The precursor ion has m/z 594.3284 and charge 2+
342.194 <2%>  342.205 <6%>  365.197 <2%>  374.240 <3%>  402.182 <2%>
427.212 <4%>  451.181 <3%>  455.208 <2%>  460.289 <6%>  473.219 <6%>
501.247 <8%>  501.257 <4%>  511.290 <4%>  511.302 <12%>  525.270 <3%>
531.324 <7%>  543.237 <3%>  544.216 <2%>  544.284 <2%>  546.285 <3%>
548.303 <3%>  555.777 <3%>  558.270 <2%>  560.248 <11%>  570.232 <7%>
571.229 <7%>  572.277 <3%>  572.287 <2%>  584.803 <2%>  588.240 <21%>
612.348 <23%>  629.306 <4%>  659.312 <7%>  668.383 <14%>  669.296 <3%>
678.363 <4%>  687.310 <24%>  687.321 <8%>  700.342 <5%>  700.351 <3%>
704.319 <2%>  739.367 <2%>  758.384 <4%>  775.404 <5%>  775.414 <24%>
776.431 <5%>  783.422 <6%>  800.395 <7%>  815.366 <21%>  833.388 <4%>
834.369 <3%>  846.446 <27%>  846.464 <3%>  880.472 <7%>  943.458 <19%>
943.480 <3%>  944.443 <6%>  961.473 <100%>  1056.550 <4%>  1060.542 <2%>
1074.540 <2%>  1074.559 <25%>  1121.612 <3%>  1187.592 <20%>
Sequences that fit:
- LIDAYTHVQK (99%)
Modified residues: none
Chemical formula: C54H86N14O16
Precursor error: +6.4 ppm
Matched intensity: 50%
Cleavages seen: 7 of 9
Precursor neutral mass: 1186.642 Da
Stretches of unproven order: V8-K10
Peak identities:
- b3, 342.205
- y3, 374.240
- int. DAYT, 451.181
- int. AYTH, 473.219
- int. YTHV, 501.247
- y4, 511.302
- y5, 612.348
- y6-NH3, 758.384
- y6, 775.414
- y7, 846.446
- y8-H2O, 943.458
- y8-NH3, 944.443
- y8, 961.473
- y9-H2O, 1056.550
- y9, 1074.559

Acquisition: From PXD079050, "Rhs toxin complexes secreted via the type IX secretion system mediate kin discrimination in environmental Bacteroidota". Sample species: Chryseobacterium nematophagum. Digestion was done with trypsin. The data come from timsTOF HT.